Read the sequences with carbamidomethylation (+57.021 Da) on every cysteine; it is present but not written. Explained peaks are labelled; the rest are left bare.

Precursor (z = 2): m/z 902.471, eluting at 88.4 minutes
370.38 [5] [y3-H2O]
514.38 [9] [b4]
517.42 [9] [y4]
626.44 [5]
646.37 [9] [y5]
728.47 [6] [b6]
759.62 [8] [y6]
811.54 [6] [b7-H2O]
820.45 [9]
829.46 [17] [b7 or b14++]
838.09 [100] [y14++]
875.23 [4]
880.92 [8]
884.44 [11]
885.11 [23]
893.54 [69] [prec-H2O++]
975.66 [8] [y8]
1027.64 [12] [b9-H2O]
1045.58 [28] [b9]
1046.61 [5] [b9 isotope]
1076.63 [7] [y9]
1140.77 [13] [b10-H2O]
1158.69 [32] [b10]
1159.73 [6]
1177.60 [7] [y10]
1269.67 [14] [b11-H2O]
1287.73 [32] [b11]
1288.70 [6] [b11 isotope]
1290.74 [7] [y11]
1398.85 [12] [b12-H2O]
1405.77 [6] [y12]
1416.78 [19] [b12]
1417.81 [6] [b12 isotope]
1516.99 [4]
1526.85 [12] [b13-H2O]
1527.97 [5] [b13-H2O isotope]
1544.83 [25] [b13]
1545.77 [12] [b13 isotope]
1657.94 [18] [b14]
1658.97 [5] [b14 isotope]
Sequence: EIRDLTTSEIEEQIK (99%)
Chemical formula: C76H130N20O30
Cleavages seen: 12 of 14
Neutral mass: 1802.927 Da
Order not shown by the fragments: I2-R3, S8-E9

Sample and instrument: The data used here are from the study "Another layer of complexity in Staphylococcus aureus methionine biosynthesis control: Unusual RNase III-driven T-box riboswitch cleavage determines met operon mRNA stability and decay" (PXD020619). Derived from Staphylococcus aureus subsp. aureus str. Newman. Digestion protease: trypsin. Fragmentation by CID. MS2 resolution: low (0.5 m/z tolerance).